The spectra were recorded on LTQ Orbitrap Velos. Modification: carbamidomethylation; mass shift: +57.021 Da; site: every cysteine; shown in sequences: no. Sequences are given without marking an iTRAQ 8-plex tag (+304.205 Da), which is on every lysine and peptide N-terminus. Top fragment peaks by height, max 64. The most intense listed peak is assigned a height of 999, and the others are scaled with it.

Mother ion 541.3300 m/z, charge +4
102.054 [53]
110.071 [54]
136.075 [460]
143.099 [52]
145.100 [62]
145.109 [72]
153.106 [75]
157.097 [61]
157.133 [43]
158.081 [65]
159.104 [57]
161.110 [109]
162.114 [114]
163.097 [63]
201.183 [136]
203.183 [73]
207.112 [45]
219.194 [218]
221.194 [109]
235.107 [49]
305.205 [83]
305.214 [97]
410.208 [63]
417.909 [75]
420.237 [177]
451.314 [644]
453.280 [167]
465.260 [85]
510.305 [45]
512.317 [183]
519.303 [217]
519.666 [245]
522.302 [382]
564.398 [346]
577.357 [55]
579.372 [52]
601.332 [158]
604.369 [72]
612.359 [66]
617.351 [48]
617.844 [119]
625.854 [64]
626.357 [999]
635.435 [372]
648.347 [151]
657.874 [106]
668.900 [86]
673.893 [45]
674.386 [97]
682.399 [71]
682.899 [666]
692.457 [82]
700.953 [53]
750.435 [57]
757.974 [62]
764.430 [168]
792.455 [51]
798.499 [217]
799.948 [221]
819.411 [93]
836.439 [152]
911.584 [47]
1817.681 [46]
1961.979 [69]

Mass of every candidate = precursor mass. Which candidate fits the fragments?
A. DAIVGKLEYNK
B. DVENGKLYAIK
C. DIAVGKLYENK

Candidate B. Matched b and y fragment ions: 3 for A, 15 for B and 3 for C.

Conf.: 99%
Annotation: {"102.054": "immonium E", "136.075": "immonium Y", "207.112": "internal-YA-CO", "235.107": "internal-YA", "305.214": "whole tag", "420.237": "b1", "451.314": "y1", "519.303": "b2", "564.398": "y2", "604.369": "internal-NGK", "617.351": "b6-H2O^2+", "617.844": "b6-NH3^2+", "626.357": "b6^2+", "635.435": "y3", "648.347": "b3", "673.893": "b7-H2O^2+", "674.386": "b7-NH3^2+", "682.899": "b7^2+", "700.953": "y7^2+", "757.974": "y8^2+", "764.430": "b8^2+", "798.499": "y4", "799.948": "b9^2+", "819.411": "b5", "911.584": "y5"}